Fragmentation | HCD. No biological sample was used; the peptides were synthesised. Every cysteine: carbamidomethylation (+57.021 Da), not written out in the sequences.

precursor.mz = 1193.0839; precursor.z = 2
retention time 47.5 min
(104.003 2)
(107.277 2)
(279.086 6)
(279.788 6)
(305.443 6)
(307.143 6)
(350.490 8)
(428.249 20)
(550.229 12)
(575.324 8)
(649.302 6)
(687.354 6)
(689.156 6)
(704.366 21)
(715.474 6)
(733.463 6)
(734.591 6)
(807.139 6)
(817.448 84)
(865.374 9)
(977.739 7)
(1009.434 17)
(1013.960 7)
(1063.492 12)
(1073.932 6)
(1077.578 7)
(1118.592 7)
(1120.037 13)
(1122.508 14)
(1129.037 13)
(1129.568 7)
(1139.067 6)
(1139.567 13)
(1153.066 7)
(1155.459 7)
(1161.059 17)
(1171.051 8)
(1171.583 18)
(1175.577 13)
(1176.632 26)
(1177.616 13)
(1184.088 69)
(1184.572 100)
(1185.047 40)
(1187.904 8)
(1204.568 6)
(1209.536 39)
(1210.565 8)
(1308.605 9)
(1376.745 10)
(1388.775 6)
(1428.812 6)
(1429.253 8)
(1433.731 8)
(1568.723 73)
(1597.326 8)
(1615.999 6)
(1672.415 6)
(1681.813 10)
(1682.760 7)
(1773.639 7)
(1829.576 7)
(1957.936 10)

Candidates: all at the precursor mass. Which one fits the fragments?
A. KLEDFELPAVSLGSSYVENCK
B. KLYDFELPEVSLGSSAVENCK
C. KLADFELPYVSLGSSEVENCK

C (KLADFELPYVSLGSSEVENCK).

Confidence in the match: 99%
What each peak is: {"307.143": "y2", "428.249": "b4", "550.229": "y4", "575.324": "b5", "649.302": "y5", "704.366": "b6", "817.448": "b7", "865.374": "y7", "1009.434": "y9", "1063.492": "y19-H2O++", "1077.578": "b9", "1120.037": "b20++", "1122.508": "y10", "1129.037": "y20++", "1176.632": "b10", "1184.088": "precursor-H2O++", "1184.572": "precursor-NH3++", "1209.536": "y11", "1308.605": "y12", "1376.745": "b12", "1568.723": "y14", "1681.813": "y15", "1957.936": "y17"}